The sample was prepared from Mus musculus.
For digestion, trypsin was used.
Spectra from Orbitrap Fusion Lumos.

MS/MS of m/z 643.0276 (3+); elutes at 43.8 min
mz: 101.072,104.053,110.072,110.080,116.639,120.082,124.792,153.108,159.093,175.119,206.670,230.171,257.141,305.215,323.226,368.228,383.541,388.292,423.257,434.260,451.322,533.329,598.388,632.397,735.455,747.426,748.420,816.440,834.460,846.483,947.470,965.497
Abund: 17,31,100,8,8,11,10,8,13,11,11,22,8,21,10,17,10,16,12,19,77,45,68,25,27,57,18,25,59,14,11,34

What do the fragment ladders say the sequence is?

The neutral mass calculated from the precursor m/z 643.0276 and charge 3+ is 1926.061 Da.

Here is the y series, read from the C-terminus and starting from water plus a proton (19.018):
y1 451.322: +432.304 = K(+304.21)
y2 598.388: +147.066 = F
y3 735.455: +137.067 = H
Whole peptide (MH+) minus the last y ion: 1191.61 = an unassigned stretch

b ions, from the N-terminus, starting at a proton (1.007):
b1 434.260: +433.253 = E with the terminal +304.21
b2 533.329: +99.069 = V
b3 632.397: +99.068 = V
b4 747.426: +115.029 = D
b5 834.460: +87.034 = S
b6 965.497: +131.037 = M

Given the precursor mass, the b ion at 965.497 and the y ion at 735.455 break bonds that are 227.12 apart: a gap, perhaps A + R, or L/I + N, or Q + V

These singly charged ions give only part of the sequence: (tmtpro)-EVVDSM<gap 227.12>HFK(tmtpro).

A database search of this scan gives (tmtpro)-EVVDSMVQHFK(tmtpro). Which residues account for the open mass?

The gap of 227.12 is VQ, calculated 227.127.
Its calculated mass is 1926.053 Da, and the precursor gives 1926.061.

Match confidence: 99%
Matched peaks: 451.322 (y1 +K(tmtpro)), 598.388 (y2 +F), 735.455 (y3 +H), 368.228 (y3 2+), 434.260 (b1 +(tmtpro)-E), 533.329 (b2 +V), 632.397 (b3 +V), 747.426 (b4 +D), 834.460 (b5 +S), 965.497 (b6 +M), 846.483 (y4-NH3), 816.440 (b5-H2O), 101.072 (Imm-Q), 104.053 (Imm-M), 110.072 (Imm-H), 120.082 (Imm-F), 305.215 (tag ion)